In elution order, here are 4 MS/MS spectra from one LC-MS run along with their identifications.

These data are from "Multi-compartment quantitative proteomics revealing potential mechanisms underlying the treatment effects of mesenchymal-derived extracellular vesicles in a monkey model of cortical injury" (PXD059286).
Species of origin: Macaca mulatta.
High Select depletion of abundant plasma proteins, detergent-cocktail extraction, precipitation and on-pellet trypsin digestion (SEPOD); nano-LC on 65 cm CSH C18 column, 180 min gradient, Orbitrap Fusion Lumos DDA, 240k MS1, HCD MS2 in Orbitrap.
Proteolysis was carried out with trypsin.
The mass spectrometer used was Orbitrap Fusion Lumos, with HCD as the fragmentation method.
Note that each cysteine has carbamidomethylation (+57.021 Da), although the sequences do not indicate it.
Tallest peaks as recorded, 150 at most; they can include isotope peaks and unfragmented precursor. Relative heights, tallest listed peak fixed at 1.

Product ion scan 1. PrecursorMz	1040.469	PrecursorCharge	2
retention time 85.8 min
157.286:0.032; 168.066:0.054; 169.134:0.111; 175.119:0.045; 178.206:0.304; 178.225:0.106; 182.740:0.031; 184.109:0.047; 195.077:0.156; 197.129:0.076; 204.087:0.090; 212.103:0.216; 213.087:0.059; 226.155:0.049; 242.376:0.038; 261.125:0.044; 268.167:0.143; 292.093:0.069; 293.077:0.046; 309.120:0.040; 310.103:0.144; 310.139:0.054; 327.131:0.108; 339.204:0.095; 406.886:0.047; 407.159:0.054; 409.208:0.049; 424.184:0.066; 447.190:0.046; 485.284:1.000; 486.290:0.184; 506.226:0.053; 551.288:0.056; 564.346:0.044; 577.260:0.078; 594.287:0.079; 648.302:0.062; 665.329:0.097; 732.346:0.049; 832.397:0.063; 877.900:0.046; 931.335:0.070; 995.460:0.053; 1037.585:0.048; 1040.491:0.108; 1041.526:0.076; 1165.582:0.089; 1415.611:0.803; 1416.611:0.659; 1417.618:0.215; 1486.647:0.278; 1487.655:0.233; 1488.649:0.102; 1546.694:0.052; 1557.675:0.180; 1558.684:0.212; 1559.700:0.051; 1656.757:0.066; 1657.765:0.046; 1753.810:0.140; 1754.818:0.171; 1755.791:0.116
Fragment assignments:
m/z 175.119: y_1 +R
m/z 485.284: y_4 +PNV
m/z 832.397: y_7 +TMD
m/z 995.460: y_8 +Y
m/z 1415.611: y_11 +PYC
m/z 1486.647: y_12 +A
m/z 1557.675: y_13 +A
m/z 1656.757: y_14 +V
m/z 1753.810: y_15 +P
m/z 212.103: b_2 +NP
m/z 327.131: b_3 +D
m/z 424.184: b_4 +P
m/z 594.287: b_6 +VA
m/z 665.329: b_7 +A
m/z 195.077: b_2-NH3
m/z 309.120: b_3-H2O
m/z 310.103: b_3-NH3
m/z 407.159: b_4-NH3
m/z 506.226: b_5-NH3
m/z 577.260: b_6-NH3
m/z 648.302: b_7-NH3
m/z 184.109: a_2
m/z 169.134: int. PV-CO
m/z 197.129: int. PV
m/z 213.087: int. PD
m/z 261.125: int. PY
m/z 268.167: int. PVA
m/z 310.139: int. PDP
m/z 339.204: int. PVAA
m/z 409.208: int. PDPV
m/z 486.290: y_4 isotope
m/z 1416.611: y_11 isotope
m/z 1417.618: y_11 2nd isotope
m/z 1487.655: y_12 isotope
m/z 1488.649: y_12 2nd isotope
m/z 1558.684: y_13 isotope
m/z 1559.700: y_13 2nd isotope
m/z 1657.765: y_14 isotope
m/z 1754.818: y_15 isotope
Possible identities: {"NPDPVAAPYCYTMDPNVR": 0.99}
PTMs: only the fixed ones
Chemical formula: C90H134N24O29S2
Theoretical neutral mass: 2078.9190 Da
Share of listed intensity explained: 79%
Precursor neutral mass: 2078.923 Da

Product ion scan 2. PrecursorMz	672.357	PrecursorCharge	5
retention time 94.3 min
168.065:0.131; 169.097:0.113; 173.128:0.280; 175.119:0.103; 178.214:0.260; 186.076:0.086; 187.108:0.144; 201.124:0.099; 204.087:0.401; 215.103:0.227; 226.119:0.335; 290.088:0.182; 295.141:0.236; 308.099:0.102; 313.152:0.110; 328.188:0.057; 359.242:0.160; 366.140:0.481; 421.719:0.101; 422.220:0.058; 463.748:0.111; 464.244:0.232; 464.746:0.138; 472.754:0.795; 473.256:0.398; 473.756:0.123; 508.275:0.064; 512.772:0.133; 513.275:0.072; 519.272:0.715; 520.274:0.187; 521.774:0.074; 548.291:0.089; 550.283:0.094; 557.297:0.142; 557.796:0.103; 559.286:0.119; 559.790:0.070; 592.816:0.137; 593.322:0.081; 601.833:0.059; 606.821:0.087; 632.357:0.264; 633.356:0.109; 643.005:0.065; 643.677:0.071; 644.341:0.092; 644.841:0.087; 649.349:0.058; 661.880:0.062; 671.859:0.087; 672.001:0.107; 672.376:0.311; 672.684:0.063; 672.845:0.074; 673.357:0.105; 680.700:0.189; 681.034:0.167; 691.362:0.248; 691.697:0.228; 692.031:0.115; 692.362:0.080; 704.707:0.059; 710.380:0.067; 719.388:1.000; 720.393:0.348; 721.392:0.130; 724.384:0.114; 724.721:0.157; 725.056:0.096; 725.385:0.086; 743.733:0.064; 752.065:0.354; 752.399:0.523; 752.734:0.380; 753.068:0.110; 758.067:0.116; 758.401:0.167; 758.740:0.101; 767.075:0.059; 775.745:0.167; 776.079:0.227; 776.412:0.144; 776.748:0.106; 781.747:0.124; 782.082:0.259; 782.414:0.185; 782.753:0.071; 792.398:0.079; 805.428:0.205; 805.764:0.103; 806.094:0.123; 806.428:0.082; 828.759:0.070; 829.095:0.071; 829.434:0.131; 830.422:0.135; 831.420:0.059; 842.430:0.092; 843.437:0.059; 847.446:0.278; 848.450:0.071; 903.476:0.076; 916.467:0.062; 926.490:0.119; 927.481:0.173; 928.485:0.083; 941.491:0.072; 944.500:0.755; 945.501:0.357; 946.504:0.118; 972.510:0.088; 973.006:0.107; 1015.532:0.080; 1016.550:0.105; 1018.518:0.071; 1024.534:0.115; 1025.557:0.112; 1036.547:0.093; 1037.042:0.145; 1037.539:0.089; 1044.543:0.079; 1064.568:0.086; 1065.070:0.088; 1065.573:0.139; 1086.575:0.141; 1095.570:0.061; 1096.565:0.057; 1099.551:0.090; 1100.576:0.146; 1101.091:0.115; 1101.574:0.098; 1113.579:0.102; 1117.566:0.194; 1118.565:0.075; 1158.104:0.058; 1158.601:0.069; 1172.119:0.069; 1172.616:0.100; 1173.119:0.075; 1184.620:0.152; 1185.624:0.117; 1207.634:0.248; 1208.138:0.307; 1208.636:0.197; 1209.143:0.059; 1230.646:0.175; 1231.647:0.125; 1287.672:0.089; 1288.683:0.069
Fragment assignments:
m/z 175.119: y_1 +R
m/z 359.242: y_3 +AL
m/z 519.272: y_4 +C
m/z 632.357: y_5 +L
m/z 719.388: y_6 +S
m/z 847.446: y_7 +Q
m/z 944.500: y_8 +P
m/z 472.754: y_8++
m/z 1015.532: y_9 +A
m/z 508.275: y_9++
m/z 1086.575: y_10 +A
m/z 1064.568: y_20++
m/z 215.103: b_2 +VD
m/z 328.188: b_3 +L
m/z 1117.566: b_10
m/z 559.286: b_10++
m/z 1230.646: b_11 +L
m/z 972.510: b_18++
m/z 1036.547: b_19++ +Q
m/z 691.362: b_19+++
m/z 724.384: b_20+++ +V
m/z 758.067: b_21+++ +T
m/z 1172.119: b_22++ +A
m/z 781.747: b_22+++
m/z 1207.634: b_23++ +A
m/z 805.428: b_23+++
m/z 829.434: y_7-H2O
m/z 830.422: y_7-NH3
m/z 926.490: y_8-H2O
m/z 927.481: y_8-NH3
m/z 463.748: y_8-H2O++
m/z 464.244: y_8-NH3++
m/z 1099.551: b_10-H2O
m/z 550.283: b_10-H2O++
m/z 606.821: b_11-H2O++
m/z 187.108: a_2
m/z 169.097: int. PA
m/z 173.128: int. LS-CO
m/z 201.124: int. LS
m/z 226.119: int. PQ
m/z 295.141: int. PSQ-H2O
m/z 313.152: int. PSQ
m/z 464.746: y_8-NH3++ isotope
m/z 473.256: y_8++ isotope
m/z 473.756: y_8++ 2nd isotope
m/z 520.274: y_4 isotope
m/z 559.790: b_10++ isotope
m/z 633.356: y_5 isotope
m/z 691.697: b_19+++ isotope
m/z 692.031: b_19+++ 2nd isotope
m/z 692.362: b_19+++ 3rd isotope
m/z 720.393: y_6 isotope
m/z 721.392: y_6 2nd isotope
m/z 724.721: b_20+++ isotope
m/z 725.056: b_20+++ 2nd isotope
m/z 725.385: b_20+++ 3rd isotope
m/z 758.401: b_21+++ isotope
m/z 758.740: b_21+++ 2nd isotope
m/z 782.082: b_22+++ isotope
m/z 782.414: b_22+++ 2nd isotope
m/z 782.753: b_22+++ 3rd isotope
m/z 805.764: b_23+++ isotope
m/z 806.094: b_23+++ 2nd isotope
m/z 806.428: b_23+++ 3rd isotope
m/z 831.420: y_7-NH3 isotope
m/z 848.450: y_7 isotope
m/z 928.485: y_8-NH3 isotope
m/z 945.501: y_8 isotope
m/z 946.504: y_8 2nd isotope
m/z 973.006: b_18++ isotope
m/z 1037.042: b_19++ isotope
m/z 1037.539: b_19++ 2nd isotope
m/z 1065.070: y_20++ isotope
m/z 1065.573: y_20++ 2nd isotope
m/z 1118.565: b_10 isotope
m/z 1172.616: b_22++ isotope
m/z 1173.119: b_22++ 2nd isotope
m/z 1208.138: b_23++ isotope
m/z 1208.636: b_23++ 2nd isotope
m/z 1209.143: b_23++ 3rd isotope
m/z 1231.647: b_11 isotope
Possible identities: {"VDLSFRPSQSLPASHAHLQVTAAPQSLCALR": 0.99}
PTMs: only the fixed ones
Chemical formula: C146H237N45O44S
Theoretical neutral mass: 3356.7412 Da
Share of listed intensity explained: 63%
Precursor neutral mass: 3356.749 Da

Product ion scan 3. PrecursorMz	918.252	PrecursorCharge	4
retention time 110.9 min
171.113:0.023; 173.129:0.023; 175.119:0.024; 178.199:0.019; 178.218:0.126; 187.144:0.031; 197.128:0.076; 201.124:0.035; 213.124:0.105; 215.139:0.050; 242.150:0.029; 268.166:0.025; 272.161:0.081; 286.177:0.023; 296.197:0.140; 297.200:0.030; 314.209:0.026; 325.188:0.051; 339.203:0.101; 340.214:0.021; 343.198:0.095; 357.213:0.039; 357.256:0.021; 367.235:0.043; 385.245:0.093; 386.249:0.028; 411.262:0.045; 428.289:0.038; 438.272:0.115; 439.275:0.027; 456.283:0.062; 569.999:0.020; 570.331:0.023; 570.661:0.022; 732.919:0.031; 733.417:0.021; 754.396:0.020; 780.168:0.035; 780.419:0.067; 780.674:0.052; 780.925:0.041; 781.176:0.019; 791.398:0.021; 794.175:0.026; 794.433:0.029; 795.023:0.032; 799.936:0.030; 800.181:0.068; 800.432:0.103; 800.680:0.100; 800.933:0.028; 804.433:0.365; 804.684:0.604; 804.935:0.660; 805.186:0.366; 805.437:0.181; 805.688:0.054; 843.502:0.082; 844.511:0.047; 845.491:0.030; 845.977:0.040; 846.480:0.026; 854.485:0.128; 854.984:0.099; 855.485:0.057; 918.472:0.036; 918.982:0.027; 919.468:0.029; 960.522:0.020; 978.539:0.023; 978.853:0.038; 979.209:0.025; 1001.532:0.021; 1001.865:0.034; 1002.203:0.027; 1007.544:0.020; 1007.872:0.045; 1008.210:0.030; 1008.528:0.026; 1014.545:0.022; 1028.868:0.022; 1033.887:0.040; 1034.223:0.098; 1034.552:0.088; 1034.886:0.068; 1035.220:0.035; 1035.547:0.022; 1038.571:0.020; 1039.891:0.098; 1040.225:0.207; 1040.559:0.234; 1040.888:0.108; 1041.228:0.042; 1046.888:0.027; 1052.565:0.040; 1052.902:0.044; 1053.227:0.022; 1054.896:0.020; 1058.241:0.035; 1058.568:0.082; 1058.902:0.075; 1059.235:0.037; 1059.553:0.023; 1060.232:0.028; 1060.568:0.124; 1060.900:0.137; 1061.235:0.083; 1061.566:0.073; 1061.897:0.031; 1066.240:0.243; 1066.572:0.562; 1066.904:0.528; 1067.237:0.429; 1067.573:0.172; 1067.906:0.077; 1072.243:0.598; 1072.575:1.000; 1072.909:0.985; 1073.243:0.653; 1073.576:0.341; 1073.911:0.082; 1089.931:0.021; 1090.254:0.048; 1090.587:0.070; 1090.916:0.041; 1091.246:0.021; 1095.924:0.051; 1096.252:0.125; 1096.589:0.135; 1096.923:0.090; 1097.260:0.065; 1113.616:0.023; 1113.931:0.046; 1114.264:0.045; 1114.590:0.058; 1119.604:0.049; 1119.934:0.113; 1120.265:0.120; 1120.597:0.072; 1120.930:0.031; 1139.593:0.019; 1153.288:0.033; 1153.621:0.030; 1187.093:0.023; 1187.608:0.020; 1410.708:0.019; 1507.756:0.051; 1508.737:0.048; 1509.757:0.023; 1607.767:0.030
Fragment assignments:
m/z 175.119: y_1 +R
m/z 843.502: y_7
m/z 732.919: y_13++
m/z 854.485: y_15++ +SR
m/z 569.999: y_15+++
m/z 960.522: y_17++ +PD
m/z 1038.571: y_18++ +R
m/z 978.539: y_27+++
m/z 1007.544: y_28+++ +S
m/z 1039.891: y_29+++ +P
m/z 1072.243: y_30+++ +P
m/z 1095.924: y_31+++ +A
m/z 1119.604: y_32+++ +A
m/z 215.139: b_2 +LT
m/z 314.209: b_3 +V
m/z 385.245: b_4 +A
m/z 456.283: b_5 +A
m/z 794.433: b_9
m/z 1014.545: b_30+++
m/z 1052.565: b_31+++ +N
m/z 1090.254: b_32+++ +L
m/z 845.491: y_15-H2O++
m/z 845.977: y_15-NH3++
m/z 197.128: b_2-H2O
m/z 296.197: b_3-H2O
m/z 367.235: b_4-H2O
m/z 438.272: b_5-H2O
m/z 187.144: a_2
m/z 428.289: a_5
m/z 242.150: int. VAA
m/z 272.161: int. TVA
m/z 339.203: int. VAAP
m/z 343.198: int. TVAA
m/z 297.200: b_3-H2O isotope
m/z 386.249: b_4 isotope
m/z 439.275: b_5-H2O isotope
m/z 570.331: y_15+++ isotope
m/z 570.661: y_15+++ 2nd isotope
m/z 733.417: y_13++ isotope
m/z 844.511: y_7 isotope
m/z 846.480: y_15-NH3++ isotope
m/z 854.984: y_15++ isotope
m/z 855.485: y_15++ 2nd isotope
m/z 1007.872: y_28+++ isotope
m/z 1008.210: y_28+++ 2nd isotope
m/z 1040.225: y_29+++ isotope
m/z 1040.559: y_29+++ 2nd isotope
m/z 1040.888: y_29+++ 3rd isotope
m/z 1052.902: b_31+++ isotope
m/z 1072.575: y_30+++ isotope
m/z 1072.909: y_30+++ 2nd isotope
m/z 1073.243: y_30+++ 3rd isotope
m/z 1090.587: b_32+++ isotope
m/z 1090.916: b_32+++ 2nd isotope
m/z 1091.246: b_32+++ 3rd isotope
m/z 1096.252: y_31+++ isotope
m/z 1096.589: y_31+++ 2nd isotope
m/z 1096.923: y_31+++ 3rd isotope
m/z 1119.934: y_32+++ isotope
m/z 1120.265: y_32+++ 2nd isotope
m/z 1120.597: y_32+++ 3rd isotope
Possible identities: {"LTVAAPPSGGPGFLSIERPDSRPPRVGDTLNLNLR": 0.99}
PTMs: none
Chemical formula: C161H265N49O49
Theoretical neutral mass: 3668.9751 Da
Share of listed intensity explained: 46%
Precursor neutral mass: 3668.979 Da

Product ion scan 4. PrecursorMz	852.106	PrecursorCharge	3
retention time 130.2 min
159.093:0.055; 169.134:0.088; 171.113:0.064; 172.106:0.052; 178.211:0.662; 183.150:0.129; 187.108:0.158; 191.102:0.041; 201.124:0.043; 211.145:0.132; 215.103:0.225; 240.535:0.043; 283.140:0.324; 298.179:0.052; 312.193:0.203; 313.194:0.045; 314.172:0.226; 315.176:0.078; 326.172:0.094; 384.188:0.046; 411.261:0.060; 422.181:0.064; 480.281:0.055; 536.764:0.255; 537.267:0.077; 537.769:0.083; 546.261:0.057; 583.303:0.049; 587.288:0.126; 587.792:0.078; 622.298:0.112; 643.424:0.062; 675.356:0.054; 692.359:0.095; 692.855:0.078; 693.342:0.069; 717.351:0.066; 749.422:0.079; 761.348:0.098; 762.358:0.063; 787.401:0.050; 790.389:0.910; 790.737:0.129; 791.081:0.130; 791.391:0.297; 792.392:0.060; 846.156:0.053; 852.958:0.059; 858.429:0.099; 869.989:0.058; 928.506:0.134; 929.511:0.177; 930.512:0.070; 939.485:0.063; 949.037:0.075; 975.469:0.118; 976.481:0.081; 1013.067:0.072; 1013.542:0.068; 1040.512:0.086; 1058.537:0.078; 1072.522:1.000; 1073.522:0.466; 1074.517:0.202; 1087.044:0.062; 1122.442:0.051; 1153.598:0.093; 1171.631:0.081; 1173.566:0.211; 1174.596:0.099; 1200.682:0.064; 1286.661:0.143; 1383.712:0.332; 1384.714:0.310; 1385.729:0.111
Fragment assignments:
m/z 422.181: y_3 +SCR
m/z 622.298: y_5 +SI
m/z 693.342: y_6 +A
m/z 790.389: y_7 +P
m/z 975.469: y_9 +GQ
m/z 1072.522: y_10 +P
m/z 536.764: y_10++
m/z 1173.566: y_11 +T
m/z 587.288: y_11++
m/z 1286.661: y_12 +I
m/z 1383.712: y_13 +P
m/z 692.359: y_13++
m/z 215.103: b_2 +DV
m/z 314.172: b_3 +V
m/z 546.261: b_5 +MT
m/z 761.348: b_7 +QS
m/z 1040.512: b_10-H2O
m/z 1153.598: b_11-H2O
m/z 187.108: a_2
m/z 183.150: int. PL-CO
m/z 201.124: int. LS
m/z 211.145: int. PL
m/z 283.140: int. PGQ
m/z 298.179: int. SPL
m/z 312.193: int. PIT
m/z 384.188: int. TPGQ
m/z 411.261: int. PLSL
m/z 313.194: int. PIT isotope
m/z 315.176: b_3 isotope
m/z 537.267: y_10++ isotope
m/z 537.769: y_10++ 2nd isotope
m/z 587.792: y_11++ isotope
m/z 692.855: y_13++ isotope
m/z 762.358: b_7 isotope
m/z 791.391: y_7 isotope
m/z 792.392: y_7 2nd isotope
m/z 976.481: y_9 isotope
m/z 1073.522: y_10 isotope
m/z 1074.517: y_10 2nd isotope
m/z 1384.714: y_13 isotope
m/z 1385.729: y_13 2nd isotope
Possible identities: {"DVVMTQSPLSLPITPGQPASISCR": 0.99}
PTMs: only the fixed ones
Chemical formula: C109H184N30O36S2
Theoretical neutral mass: 2553.2931 Da
Share of listed intensity explained: 70%
Precursor neutral mass: 2553.296 Da